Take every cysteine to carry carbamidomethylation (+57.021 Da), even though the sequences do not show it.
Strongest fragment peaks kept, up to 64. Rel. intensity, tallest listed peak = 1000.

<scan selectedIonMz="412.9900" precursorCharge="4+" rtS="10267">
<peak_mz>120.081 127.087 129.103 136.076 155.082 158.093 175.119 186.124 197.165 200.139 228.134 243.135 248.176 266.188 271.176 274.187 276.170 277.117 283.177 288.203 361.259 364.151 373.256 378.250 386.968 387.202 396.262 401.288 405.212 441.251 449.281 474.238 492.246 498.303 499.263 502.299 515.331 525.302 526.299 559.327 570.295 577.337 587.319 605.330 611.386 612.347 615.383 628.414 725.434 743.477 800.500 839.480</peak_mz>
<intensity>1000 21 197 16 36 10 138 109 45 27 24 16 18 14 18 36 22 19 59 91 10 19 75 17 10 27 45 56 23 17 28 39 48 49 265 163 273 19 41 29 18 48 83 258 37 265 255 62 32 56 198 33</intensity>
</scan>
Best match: KFESLFPGKLEVVR
Posterior probability: 0.99
Mods: none; Molecular formula: C78H125N19O20; Explained intensity: 64%; Cleavages seen: 12 of 13; Taxon: Homo sapiens; Measured neutral mass: 1647.931 Da; Order not fixed by the main ion series: K1-F2
Annotation: 120.081 is immonium F | 127.087 is int PG-28 | 155.082 is int PG | 158.093 is y1-17 | 175.119 is y1 | 186.124 is int GK | 243.135 is int LE | 248.176 is a2 | 274.187 is y2 | 276.170 is b2 | 277.117 is int FE | 283.177 is int PGK | 364.151 is int FES | 373.256 is y3 | 387.202 is b3-18 | 396.262 is int PGKL | 405.212 is b3 | 449.281 is y8(2+) | 474.238 is b4-18 | 492.246 is b4 | 502.299 is y4 | 525.302 is int PGKLE | 577.337 is a5 | 587.319 is b5-18 | 605.330 is b5 | 615.383 is y5 | 743.477 is y6 | 800.500 is y7

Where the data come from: Species of origin: Homo sapiens. Recorded for this sample: strain: HEK293T; material: cells; method: Q Exactive, data-dependent MS/MS. Digest: trypsin. Dissociation method: HCD.